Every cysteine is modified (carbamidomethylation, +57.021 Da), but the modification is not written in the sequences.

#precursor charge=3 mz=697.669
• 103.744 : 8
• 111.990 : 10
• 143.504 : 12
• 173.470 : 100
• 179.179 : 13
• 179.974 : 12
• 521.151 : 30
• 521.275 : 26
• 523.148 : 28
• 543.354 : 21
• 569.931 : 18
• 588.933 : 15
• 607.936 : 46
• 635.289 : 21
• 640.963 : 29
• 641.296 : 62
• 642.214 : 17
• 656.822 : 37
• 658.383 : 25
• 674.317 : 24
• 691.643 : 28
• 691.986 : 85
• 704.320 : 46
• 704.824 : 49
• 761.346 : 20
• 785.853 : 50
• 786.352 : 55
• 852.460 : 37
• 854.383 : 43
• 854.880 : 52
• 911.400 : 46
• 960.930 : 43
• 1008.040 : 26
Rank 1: AVVNHYGCNSHGHDVVLGR, 90%
Intensity explained: 63%; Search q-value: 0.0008; Protein match: Dihydroorotate dehydrogenase (quinone), mitochondrial (ura3, B6JXQ5); Species: Schizosaccharomyces japonicus; Observed mass: 2089.985 Da; Order not shown by the fragments: A1-V2, G7-H11, G12-H13, V15-R19
Fragment assignments: 521.275 -> b5 | 543.354 -> y5 | 607.936 -> y16+++ | 640.963 -> y17+++ | 641.296 -> y17+++ M+1 | 658.383 -> y6 | 691.986 -> p-NH3+++ | 704.320 -> y13++ | 704.824 -> y13++ M+1 | 785.853 -> y14++ | 786.352 -> y14++ M+1 | 852.460 -> y8 | 854.383 -> y15++ | 854.880 -> y15++ M+1 | 911.400 -> y16++ | 960.930 -> y17++

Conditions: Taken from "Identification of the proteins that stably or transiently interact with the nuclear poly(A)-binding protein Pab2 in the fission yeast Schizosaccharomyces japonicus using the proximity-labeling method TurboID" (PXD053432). The sample was taken from Schizosaccharomyces japonicus. Recorded for this sample: material: vegetative cells; genotype: parental strain (untagged); treatment: no bait (parental control); extract: streptavidin enrichment of biotinylated proteins. Protein cleavage by trypsin. Acquisition details: instrument Orbitrap Fusion, fragmentation HCD.